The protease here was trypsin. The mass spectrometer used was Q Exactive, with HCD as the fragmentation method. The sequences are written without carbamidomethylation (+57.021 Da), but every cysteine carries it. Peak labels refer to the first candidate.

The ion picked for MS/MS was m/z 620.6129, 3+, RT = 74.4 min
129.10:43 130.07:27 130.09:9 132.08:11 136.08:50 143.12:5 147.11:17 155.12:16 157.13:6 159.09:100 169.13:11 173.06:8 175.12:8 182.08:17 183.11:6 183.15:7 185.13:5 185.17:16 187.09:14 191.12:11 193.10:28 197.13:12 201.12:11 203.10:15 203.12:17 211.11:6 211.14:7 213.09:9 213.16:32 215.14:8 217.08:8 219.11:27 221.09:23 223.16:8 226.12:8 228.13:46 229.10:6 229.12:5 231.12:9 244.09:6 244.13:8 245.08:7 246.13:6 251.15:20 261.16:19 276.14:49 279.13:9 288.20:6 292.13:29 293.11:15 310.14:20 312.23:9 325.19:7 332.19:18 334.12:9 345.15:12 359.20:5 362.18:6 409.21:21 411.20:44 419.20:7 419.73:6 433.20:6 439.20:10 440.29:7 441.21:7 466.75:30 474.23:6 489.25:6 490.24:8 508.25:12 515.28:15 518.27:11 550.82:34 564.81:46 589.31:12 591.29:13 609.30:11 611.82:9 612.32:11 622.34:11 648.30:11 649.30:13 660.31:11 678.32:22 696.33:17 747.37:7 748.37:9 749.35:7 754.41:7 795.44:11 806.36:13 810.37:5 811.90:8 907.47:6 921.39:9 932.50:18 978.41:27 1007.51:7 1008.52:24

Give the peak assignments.
- 147.11: y1
- 261.16: y2
- 332.19: y3
- 518.27: y4
- 589.31: y5
- 749.35: y6
- 806.36: y7
- 921.39: y8
- 978.41: y9
- 251.15: b2
- 219.11: b4 2+
- 508.25: b5
- 609.30: b6
- 696.33: b7
- 129.10: y1-H2O
- 130.09: y1-NH3
- 244.13: y2-NH3
- 362.18: b3-H2O
- 419.20: b4-H2O
- 490.24: b5-H2O
- 591.29: b6-H2O
- 678.32: b7-H2O
- 223.16: a2
- 159.09: Imm-W

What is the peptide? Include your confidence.
HLEGATSWGDGCAWANK (0.99)

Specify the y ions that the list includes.
y1, y2, y3, y4, y5, y6, y7, y8 and y9.

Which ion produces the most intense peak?
Ion: Imm-W. m/z: 159.09. Corresponds to the immonium ion of tryptophan.

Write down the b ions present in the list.
b2, b4, b5, b6 and b7.